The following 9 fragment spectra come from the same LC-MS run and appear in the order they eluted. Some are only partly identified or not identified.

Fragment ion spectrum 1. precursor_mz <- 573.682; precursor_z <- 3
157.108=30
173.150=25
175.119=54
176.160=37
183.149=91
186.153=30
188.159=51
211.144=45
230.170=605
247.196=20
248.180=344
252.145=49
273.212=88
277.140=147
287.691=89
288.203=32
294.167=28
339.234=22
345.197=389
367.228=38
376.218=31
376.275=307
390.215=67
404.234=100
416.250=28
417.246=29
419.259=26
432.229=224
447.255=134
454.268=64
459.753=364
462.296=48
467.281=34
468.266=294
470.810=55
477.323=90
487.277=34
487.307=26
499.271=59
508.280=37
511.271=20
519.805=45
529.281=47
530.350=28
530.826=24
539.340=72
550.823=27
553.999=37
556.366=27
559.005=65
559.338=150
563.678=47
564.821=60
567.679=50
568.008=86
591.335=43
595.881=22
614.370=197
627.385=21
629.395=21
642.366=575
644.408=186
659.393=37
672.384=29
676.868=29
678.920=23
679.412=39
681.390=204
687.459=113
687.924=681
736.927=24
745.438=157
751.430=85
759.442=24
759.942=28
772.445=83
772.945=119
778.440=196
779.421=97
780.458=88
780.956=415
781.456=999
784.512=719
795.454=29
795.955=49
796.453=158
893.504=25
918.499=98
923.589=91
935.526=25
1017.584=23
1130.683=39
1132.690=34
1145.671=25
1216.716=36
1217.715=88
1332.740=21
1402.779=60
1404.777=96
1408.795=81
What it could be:
- [+229.1629]-DSPLHRPLPTK[+229.1629] [firm]
Formula: C72[13C]8H133N19[15N]2O20; Monoisotopic mass: 1718.0245 Da; Cleavages seen: 10 of 10; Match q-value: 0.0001; Organism: Drosophila melanogaster; Precursor neutral mass: 1718.024 Da
Peaks accounted for: 183.149 = int. PL-CO; 211.144 = int. PL; 230.170 = cleaved tag; 287.691 = y(3)^2; 294.167 = int. HR; 345.197 = b(1); 376.275 = y(1); 390.215 = b(5)^2; 404.234 = a(2); 432.229 = b(2); 459.753 = b(6)-NH3^2; 462.296 = y(6)-NH3^2; 468.266 = b(6)^2; 470.810 = y(6)^2; 477.323 = y(2); 508.280 = b(7)-NH3^2; 511.271 = b(3)-H2O; 529.281 = b(3); 530.826 = y(7)-NH3^2; 539.340 = y(7)^2; 556.366 = y(3)-H2O; 564.821 = b(8)-NH3^2; 567.679 = p-H2O^3; 568.008 = p-NH3^3; 595.881 = y(8)^2; 614.370 = a(4); 642.366 = b(4); 644.408 = y(9)^2; 672.384 = b(10)^2; 678.920 = y(10)-H2O^2; 679.412 = y(10)-NH3^2; 687.459 = y(4); 687.924 = y(10)^2; 751.430 = a(5); 779.421 = b(5); 784.512 = y(5); 918.499 = b(6)-NH3; 923.589 = y(6)-NH3; 935.526 = b(6); 1145.671 = b(8)

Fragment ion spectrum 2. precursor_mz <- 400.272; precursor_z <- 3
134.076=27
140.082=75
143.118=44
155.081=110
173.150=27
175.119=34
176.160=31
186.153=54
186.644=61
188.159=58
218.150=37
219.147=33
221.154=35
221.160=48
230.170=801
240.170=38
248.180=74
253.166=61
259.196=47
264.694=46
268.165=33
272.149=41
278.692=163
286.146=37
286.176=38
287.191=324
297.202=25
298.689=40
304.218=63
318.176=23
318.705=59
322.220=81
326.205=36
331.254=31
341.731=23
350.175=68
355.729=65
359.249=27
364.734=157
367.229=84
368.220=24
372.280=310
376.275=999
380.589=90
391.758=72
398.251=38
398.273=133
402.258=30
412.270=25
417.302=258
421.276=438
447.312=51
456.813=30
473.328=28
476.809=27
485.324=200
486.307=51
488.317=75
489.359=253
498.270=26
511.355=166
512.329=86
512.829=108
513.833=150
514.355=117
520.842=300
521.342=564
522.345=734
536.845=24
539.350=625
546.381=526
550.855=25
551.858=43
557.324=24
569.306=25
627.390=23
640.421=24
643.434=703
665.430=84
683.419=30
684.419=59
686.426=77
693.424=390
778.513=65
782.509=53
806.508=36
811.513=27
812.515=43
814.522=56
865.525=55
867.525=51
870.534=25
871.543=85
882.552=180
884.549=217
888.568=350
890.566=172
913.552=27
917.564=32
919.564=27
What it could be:
- [+229.1629]-GRIPVAK[+229.1629] [fair]
Precursor neutral mass: 1197.794 Da
Peaks accounted for: 230.170 = cleaved tag; 259.196 = a(1); 268.165 = int. PVA; 278.692 = b(3)^2; 287.191 = b(1); 318.705 = b(4)-NH3^2; 322.220 = y(4)^2; 359.249 = y(1)-NH3; 376.275 = y(1); 412.270 = b(6)^2; 447.312 = y(2); 456.813 = y(6)^2; 539.350 = b(3)-NH3; 546.381 = y(3); 643.434 = y(4); 806.508 = b(6)-NH3

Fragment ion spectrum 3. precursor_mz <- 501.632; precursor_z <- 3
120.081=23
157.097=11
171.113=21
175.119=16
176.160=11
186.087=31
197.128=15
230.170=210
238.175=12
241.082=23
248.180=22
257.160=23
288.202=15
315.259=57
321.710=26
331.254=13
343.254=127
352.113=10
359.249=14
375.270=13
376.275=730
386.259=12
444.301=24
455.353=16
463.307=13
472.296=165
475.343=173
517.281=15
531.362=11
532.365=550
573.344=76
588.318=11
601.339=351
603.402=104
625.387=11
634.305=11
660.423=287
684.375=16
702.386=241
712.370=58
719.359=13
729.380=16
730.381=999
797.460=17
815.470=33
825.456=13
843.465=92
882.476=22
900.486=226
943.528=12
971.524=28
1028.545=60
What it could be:
- [+229.1629]-IEEEIGAGVK[+229.1629] [firm]
Formula: C61[13C]8H117N13[15N]2O21; Monoisotopic mass: 1501.8758 Da; Cleavages seen: 9 of 9; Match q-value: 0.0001; Organism: Drosophila melanogaster; Precursor neutral mass: 1501.874 Da
Peaks accounted for: 157.097 = int. GV; 171.113 = int. IG; 186.087 = int. GAG; 230.170 = cleaved tag; 238.175 = y(2)^2; 315.259 = a(1); 343.254 = b(1); 359.249 = y(1)-NH3; 376.275 = y(1); 444.301 = a(2); 472.296 = b(2); 475.343 = y(2); 532.365 = y(3); 573.344 = a(3); 601.339 = b(3); 603.402 = y(4); 660.423 = y(5); 702.386 = a(4); 712.370 = b(4)-H2O; 730.381 = b(4); 815.470 = a(5); 825.456 = b(5)-H2O; 843.465 = b(5); 882.476 = b(6)-H2O; 900.486 = b(6); 943.528 = a(7); 971.524 = b(7); 1028.545 = b(8)

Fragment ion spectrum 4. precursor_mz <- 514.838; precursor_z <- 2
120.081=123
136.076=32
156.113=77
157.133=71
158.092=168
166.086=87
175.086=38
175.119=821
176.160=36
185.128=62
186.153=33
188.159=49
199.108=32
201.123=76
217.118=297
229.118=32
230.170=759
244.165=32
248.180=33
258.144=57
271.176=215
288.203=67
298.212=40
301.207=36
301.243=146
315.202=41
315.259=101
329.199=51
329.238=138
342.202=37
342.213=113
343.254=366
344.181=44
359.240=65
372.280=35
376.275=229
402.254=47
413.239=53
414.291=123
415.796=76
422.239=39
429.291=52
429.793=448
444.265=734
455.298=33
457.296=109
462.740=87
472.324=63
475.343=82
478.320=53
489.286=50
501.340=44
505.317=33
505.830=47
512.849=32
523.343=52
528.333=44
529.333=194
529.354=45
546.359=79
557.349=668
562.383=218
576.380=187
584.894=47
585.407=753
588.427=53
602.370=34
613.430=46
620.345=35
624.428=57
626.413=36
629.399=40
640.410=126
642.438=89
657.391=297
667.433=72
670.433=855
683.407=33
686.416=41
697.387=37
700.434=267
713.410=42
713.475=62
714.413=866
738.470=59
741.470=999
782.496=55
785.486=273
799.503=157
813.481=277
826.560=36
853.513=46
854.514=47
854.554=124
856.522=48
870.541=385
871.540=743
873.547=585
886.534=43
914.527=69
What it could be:
- [+229.1629]-VDLLALR [good]
Formula: C44[13C]4H86N11[15N]O12; Monoisotopic mass: 1027.6593 Da; Cleavages seen: 6 of 6; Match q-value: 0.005; Precursor neutral mass: 1027.661 Da
Peaks accounted for: 158.092 = y(1)-NH3; 175.119 = y(1); 230.170 = cleaved tag; 271.176 = y(2)-NH3; 288.203 = y(2); 298.212 = int. LLA; 301.243 = a(1); 329.238 = b(1); 342.202 = int. DLL; 342.213 = y(3)-NH3; 359.240 = y(3); 413.239 = int. DLLA; 444.265 = b(2); 455.298 = y(4)-NH3; 472.324 = y(4); 505.830 = p-H2O^2; 529.354 = a(3); 557.349 = b(3); 585.407 = y(5); 642.438 = a(4); 670.433 = b(4); 683.407 = y(6)-NH3; 700.434 = y(6); 713.475 = a(5); 741.470 = b(5); 826.560 = a(6); 854.554 = b(6)

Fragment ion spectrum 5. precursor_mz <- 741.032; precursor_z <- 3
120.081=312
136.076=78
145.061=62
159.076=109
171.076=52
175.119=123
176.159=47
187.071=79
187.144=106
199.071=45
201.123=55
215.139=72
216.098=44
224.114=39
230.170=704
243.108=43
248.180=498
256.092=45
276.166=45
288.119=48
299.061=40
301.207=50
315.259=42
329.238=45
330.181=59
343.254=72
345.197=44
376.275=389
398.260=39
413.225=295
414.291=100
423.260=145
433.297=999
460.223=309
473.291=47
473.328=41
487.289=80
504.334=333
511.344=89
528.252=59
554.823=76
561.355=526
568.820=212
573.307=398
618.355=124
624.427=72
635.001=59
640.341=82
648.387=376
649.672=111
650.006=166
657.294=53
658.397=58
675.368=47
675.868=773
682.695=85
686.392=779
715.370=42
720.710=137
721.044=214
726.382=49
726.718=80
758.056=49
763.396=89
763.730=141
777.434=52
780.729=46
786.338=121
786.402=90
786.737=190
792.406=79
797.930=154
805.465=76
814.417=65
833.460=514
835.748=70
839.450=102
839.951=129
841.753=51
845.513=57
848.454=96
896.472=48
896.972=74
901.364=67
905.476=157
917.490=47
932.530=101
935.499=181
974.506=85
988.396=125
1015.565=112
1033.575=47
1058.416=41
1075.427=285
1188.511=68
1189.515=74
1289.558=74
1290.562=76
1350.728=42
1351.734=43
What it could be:
- [+229.1629]-DDILFVTISSDEEDHTR [firm]
Formula: C92[13C]4H150N23[15N]O36; Monoisotopic mass: 2220.0749 Da; Cleavages seen: 16 of 16; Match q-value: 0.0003; Organism: Drosophila melanogaster; Precursor neutral mass: 2220.074 Da
Peaks accounted for: 120.081 = imm F; 175.119 = y(1); 230.170 = cleaved tag; 276.166 = y(2); 345.197 = b(1); 413.225 = y(3); 460.223 = b(2); 528.252 = y(4); 573.307 = b(3); 657.294 = y(5); 658.397 = a(4); 686.392 = b(4); 786.338 = y(6); 805.465 = a(5); 833.460 = b(5); 901.364 = y(7); 932.530 = b(6); 988.396 = y(8); 1015.565 = b(7)-H2O; 1033.575 = b(7); 1075.427 = y(9); 1188.511 = y(10); 1189.515 = y(10) M+1; 1289.558 = y(11); 1290.562 = y(11) M+1

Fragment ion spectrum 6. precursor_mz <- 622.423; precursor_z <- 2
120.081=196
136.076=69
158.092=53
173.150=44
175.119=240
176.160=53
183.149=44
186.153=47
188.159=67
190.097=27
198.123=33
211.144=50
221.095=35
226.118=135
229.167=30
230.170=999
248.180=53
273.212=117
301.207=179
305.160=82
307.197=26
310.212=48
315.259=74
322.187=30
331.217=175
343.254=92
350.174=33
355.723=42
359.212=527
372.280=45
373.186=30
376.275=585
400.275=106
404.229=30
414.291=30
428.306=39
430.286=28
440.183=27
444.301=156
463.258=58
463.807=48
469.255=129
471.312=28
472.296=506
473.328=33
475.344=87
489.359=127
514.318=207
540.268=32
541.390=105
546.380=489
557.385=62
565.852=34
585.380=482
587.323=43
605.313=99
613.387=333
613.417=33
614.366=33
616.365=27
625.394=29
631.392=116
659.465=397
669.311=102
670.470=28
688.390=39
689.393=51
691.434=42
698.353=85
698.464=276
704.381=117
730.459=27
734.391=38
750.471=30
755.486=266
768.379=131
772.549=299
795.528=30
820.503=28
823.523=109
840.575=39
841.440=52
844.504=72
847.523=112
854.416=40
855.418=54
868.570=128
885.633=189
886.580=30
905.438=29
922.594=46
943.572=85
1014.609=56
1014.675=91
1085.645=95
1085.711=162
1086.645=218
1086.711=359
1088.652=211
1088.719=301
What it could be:
- [+229.1629]-LELLAVK[+229.1629] [good]
Formula: C53[13C]8H108N10[15N]2O14; Monoisotopic mass: 1242.8317 Da; Cleavages seen: 6 of 6; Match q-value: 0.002; Precursor neutral mass: 1242.831 Da
Peaks accounted for: 230.170 = cleaved tag; 315.259 = a(1); 343.254 = b(1); 376.275 = y(1); 444.301 = a(2); 472.296 = b(2); 475.344 = y(2); 546.380 = y(3); 557.385 = a(3); 585.380 = b(3); 613.417 = p-H2O^2; 659.465 = y(4); 670.470 = a(4); 698.464 = b(4); 772.549 = y(5); 840.575 = a(6); 868.570 = b(6)

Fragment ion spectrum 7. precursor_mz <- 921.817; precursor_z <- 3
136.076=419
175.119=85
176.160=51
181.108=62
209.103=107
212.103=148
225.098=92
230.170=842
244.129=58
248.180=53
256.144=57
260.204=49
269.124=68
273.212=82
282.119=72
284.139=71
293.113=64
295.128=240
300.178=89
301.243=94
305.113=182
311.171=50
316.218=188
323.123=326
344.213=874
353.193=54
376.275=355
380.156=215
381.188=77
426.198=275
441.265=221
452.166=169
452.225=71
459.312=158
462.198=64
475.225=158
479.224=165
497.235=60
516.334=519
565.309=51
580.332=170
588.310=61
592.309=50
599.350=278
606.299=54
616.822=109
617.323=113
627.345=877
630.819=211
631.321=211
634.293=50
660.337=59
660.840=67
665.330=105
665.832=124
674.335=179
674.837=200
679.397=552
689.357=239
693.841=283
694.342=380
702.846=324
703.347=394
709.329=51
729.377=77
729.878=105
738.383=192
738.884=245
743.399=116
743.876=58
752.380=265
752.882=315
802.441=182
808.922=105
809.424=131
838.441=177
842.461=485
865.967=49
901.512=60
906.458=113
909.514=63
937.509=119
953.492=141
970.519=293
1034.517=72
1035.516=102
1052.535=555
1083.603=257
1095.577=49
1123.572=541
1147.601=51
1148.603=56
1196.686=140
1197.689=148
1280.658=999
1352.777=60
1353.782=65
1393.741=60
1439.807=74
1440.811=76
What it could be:
- [+229.1629]-NPWPNVDAHSGVLLQYYGM[+15.9949]K[+229.1629] [firm]
Formula: C121[13C]8H193N29[15N]2O34S; Monoisotopic mass: 2762.4256 Da; Cleavages seen: 17 of 19; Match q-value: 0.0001; Precursor neutral mass: 2762.429 Da
Peaks accounted for: 136.076 = imm Y; 230.170 = cleaved tag; 244.129 = int. SGV; 282.119 = int. HSG; 311.171 = int. PNV; 316.218 = a(1); 344.213 = b(1); 376.275 = y(1); 381.188 = int. HSGV; 426.198 = int. PNVD; 441.265 = b(2); 459.312 = y(2)-CH4SO; 497.235 = int. PNVDA; 516.334 = y(3)-CH4SO; 580.332 = y(3); 599.350 = a(3); 627.345 = b(3); 630.819 = b(9)^2; 631.321 = b(9)^2 M+1; 634.293 = int. PNVDAH; 665.330 = b(10)-H2O^2; 665.832 = b(10)-H2O^2 M+1; 674.335 = b(10)^2; 674.837 = b(10)^2 M+1; 679.397 = y(4)-CH4SO; 693.841 = b(11)-H2O^2; 694.342 = b(11)-H2O^2 M+1; 702.846 = b(11)^2; 703.347 = b(11)^2 M+1; 709.329 = int. PWPNVD; 743.399 = y(4); 752.380 = b(12)^2; 752.882 = b(12)^2 M+1; 808.922 = b(13)^2; 809.424 = b(13)^2 M+1; 838.441 = b(5); 842.461 = y(5)-CH4SO; 906.458 = y(5); 909.514 = a(6); 937.509 = b(6); 970.519 = y(6)-CH4SO; 1034.517 = y(6); 1035.516 = b(7)-NH3; 1052.535 = b(7); 1083.603 = y(7)-CH4SO; 1095.577 = a(8); 1123.572 = b(8); 1147.601 = y(7); 1148.603 = y(7) M+1; 1196.686 = y(8)-CH4SO; 1197.689 = y(8)-CH4SO M+1; 1352.777 = y(10)-CH4SO; 1353.782 = y(10)-CH4SO M+1; 1439.807 = y(11)-CH4SO; 1440.811 = y(11)-CH4SO M+1

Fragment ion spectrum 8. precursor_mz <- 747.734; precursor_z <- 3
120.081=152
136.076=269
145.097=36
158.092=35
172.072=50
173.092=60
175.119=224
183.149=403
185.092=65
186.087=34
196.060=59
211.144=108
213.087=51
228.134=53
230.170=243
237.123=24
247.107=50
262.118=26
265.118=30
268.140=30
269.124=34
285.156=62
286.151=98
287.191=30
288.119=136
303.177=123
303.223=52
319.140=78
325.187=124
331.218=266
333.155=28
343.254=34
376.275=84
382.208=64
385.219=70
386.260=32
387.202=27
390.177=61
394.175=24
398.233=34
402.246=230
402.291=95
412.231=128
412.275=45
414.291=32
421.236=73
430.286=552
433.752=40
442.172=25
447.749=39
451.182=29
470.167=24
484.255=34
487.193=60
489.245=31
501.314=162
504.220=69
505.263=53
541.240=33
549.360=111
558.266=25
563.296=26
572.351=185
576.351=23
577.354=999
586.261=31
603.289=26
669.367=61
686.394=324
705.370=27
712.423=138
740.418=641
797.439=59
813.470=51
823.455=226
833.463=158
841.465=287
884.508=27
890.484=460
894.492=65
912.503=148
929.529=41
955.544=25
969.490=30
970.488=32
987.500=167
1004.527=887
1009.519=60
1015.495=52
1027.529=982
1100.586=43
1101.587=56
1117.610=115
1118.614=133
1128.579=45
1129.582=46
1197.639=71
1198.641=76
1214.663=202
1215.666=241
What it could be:
- [+229.1629]-TVFYTADPINGFNAVVQR [firm]
Formula: C100[13C]4H158N25[15N]O29; Monoisotopic mass: 2240.1793 Da; Cleavages seen: 17 of 17; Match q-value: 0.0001; Precursor neutral mass: 2240.180 Da
Peaks accounted for: 120.081 = imm F; 136.076 = imm Y; 145.097 = int. TA-CO; 158.092 = y(1)-NH3; 172.072 = int. NG; 173.092 = int. TA; 175.119 = y(1); 183.149 = int. PI-CO; 185.092 = int. DP-CO; 186.087 = int. NA; 211.144 = int. PI; 213.087 = int. DP; 228.134 = int. IN; 230.170 = cleaved tag; 237.123 = int. YT-CO; 247.107 = int. YT-H2O; 262.118 = int. FN; 265.118 = int. YT; 285.156 = int. ING; 286.151 = y(2)-NH3; 288.119 = int. TAD; 303.177 = y(2); 303.223 = a(1); 319.140 = int. NGF; 325.187 = int. PIN; 331.218 = b(1); 333.155 = int. FNA; 382.208 = int. PING; 385.219 = y(3)-NH3; 390.177 = int. GFNA; 402.246 = y(3); 402.291 = a(2); 412.275 = b(2)-H2O; 430.286 = b(2); 451.182 = int. YTAD; 501.314 = y(4); 549.360 = a(3); 572.351 = y(5); 577.354 = b(3); 669.367 = y(6)-NH3; 686.394 = y(6); 712.423 = a(4); 740.418 = b(4); 813.470 = a(5); 823.455 = b(5)-H2O; 833.463 = y(7); 841.465 = b(5); 884.508 = a(6); 890.484 = y(8); 894.492 = b(6)-H2O; 912.503 = b(6); 987.500 = y(9)-NH3; 1004.527 = y(9); 1009.519 = b(7)-H2O; 1027.529 = b(7); 1100.586 = y(10)-NH3; 1101.587 = y(10)-NH3 M+1; 1117.610 = y(10); 1118.614 = y(10) M+1; 1197.639 = y(11)-NH3; 1198.641 = y(11)-NH3 M+1; 1214.663 = y(11); 1215.666 = y(11) M+1

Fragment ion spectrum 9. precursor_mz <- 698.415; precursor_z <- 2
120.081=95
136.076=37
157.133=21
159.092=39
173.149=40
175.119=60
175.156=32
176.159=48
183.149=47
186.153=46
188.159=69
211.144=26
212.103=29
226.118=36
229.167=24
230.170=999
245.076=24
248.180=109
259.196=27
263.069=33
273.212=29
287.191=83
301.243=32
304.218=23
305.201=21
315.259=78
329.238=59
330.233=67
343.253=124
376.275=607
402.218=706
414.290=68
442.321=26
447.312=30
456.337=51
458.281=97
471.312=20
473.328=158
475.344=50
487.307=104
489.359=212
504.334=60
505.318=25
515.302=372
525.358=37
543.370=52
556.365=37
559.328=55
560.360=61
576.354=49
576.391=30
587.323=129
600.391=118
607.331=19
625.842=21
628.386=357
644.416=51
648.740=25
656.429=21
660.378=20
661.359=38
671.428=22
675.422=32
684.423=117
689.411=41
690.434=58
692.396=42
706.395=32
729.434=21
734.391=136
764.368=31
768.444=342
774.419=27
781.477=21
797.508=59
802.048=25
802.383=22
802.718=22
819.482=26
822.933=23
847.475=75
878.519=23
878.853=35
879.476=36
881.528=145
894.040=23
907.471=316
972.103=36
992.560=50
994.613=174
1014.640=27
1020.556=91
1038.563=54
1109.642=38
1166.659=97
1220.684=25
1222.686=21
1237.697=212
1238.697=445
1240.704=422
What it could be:
- [+229.1629]-GDLFSTGLK[+229.1629] [tentative]
Precursor neutral mass: 1394.815 Da
Peaks accounted for: 120.081 = imm F; 230.170 = cleaved tag; 259.196 = a(1); 287.191 = b(1); 376.275 = y(1); 402.218 = b(2); 487.307 = a(3); 489.359 = y(2); 515.302 = b(3); 689.411 = p-H2O^2; 879.476 = a(7); 881.528 = y(6); 907.471 = b(7); 992.560 = a(8); 994.613 = y(7); 1020.556 = b(8); 1109.642 = y(8)

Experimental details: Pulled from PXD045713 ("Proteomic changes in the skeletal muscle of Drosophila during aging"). The material is from Drosophila melanogaster. Conditions of this sample: run type: fraction series; strain: w1118; material: thorax (skeletal muscle), male; mixed conditions: age 1 week and 8 weeks; fraction: 6. Proteolysis was carried out with trypsin. Instrument and fragmentation method: Orbitrap Fusion, HCD.